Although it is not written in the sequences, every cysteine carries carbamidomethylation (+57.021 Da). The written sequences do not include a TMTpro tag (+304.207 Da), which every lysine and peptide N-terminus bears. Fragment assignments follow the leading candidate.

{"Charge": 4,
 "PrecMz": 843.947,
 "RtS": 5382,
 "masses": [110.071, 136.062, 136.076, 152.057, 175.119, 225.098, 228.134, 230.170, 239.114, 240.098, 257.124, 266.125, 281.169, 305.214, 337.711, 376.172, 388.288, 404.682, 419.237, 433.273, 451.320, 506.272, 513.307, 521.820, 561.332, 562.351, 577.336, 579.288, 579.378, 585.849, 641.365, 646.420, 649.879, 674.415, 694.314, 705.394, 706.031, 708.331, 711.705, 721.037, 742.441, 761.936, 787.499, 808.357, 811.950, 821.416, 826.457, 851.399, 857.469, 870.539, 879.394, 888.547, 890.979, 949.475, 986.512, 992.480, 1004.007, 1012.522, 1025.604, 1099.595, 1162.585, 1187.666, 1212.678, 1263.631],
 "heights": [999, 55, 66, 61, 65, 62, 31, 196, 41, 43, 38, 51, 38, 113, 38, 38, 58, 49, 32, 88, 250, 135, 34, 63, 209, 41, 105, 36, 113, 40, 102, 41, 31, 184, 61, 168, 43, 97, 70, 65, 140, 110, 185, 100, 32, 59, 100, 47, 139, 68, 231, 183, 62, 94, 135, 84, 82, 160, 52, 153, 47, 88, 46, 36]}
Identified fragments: 451.320 is y_1 +K | 579.378 is y_2 +Q | 742.441 is y_3 +Y | 857.469 is y_4 +D | 986.512 is y_5 +E | 1099.595 is y_6 +L | 1212.678 is y_7 +L | 433.273 is b_1 +Q | 561.332 is b_2 +Q | 674.415 is b_3 +I | 787.499 is b_4 +L | 888.547 is b_5 +T | 1025.604 is b_6 +H | 513.307 is b_6 2+ | 577.336 is b_7 2+ +Q | 641.365 is b_8 2+ +Q | 705.394 is b_9 2+ +Q | 761.936 is b_10 2+ +L | 826.457 is b_11 2+ +E | 890.979 is b_12 2+ +E | 1012.522 is b_14 2+ +QD | 721.037 is b_15 3+ +H | 562.351 is y_2-NH3 | 870.539 is b_5-H2O | 1004.007 is b_14-NH3 2+ | 646.420 is a_3 | 239.114 is TH internal | 257.124 is QQ internal | 266.125 is HQ internal | 110.071 is imm(H) | 136.076 is imm(Y) | 305.214 is whole tag
Proposed peptides:
- QQILTHQQQLEEQDHLLEDYQK, 99%
Mods: only the fixed ones; Calculated mass: 3371.7607 Da; Explained intensity: 67%; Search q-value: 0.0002; Protein match: A-kinase anchor protein 9 (AKAP9, Q99996); Residues: 268-289; Taxon: Homo sapiens; Observed mass: 3371.759 Da; Stretches of unproven order: Q13-D14

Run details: The origin of the sample is Homo sapiens. Proteins were subjected to digestion with trypsin. Acquired on Orbitrap Exploris 480 with HCD.